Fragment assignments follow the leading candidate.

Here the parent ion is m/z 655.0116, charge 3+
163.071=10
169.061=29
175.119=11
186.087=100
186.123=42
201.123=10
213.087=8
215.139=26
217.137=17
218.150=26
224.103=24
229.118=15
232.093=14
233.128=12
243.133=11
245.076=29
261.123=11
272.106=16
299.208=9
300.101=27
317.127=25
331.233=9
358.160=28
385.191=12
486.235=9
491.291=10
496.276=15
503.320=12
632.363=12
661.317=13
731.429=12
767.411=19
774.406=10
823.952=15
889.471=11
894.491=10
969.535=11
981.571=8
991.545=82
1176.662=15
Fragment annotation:
169.06 → b2-NH3
186.09 → b2
186.12 → internal GK
201.12 → y2-NH3
215.14 → internal EL-CO
218.15 → y2
229.12 → internal LD
233.13 → internal PY-CO
243.13 → internal EL
245.08 → internal DE
261.12 → internal PY
299.21 → internal LGK
300.10 → b3-NH3
317.13 → b3
331.23 → y3
358.16 → internal LDE
496.28 → y9(2+)
503.32 → y5
632.36 → y6
661.32 → internal PYVETA
731.43 → y7
767.41 → y14(2+)
823.95 → y15(2+)
889.47 → y16(2+)
894.49 → y8
991.55 → y9
1176.66 → y11
Ranked matches:
#1 ANMLDELGKPYVETAIAK: 0.99
Mods: none
Theoretical neutral mass: 1962.0132 Da
Mass error: -0.1 ppm
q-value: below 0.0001
Protein match: Oligopeptide ABC transporter, permease protein (SPO0559, Q5LVY5)
Position in protein: 226-243
Organism: Ruegeria pomeroyi

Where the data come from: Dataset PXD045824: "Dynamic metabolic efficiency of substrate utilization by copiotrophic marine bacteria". Organisms in this study: Alteromonas macleodii and Ruegeria pomeroyi DSS-3. Conditions of this sample: strain: DSS-3; material: cells; medium: glucose + acetate. Proteins were subjected to digestion with trypsin. Tandem mass spectra were obtained on Orbitrap Fusion.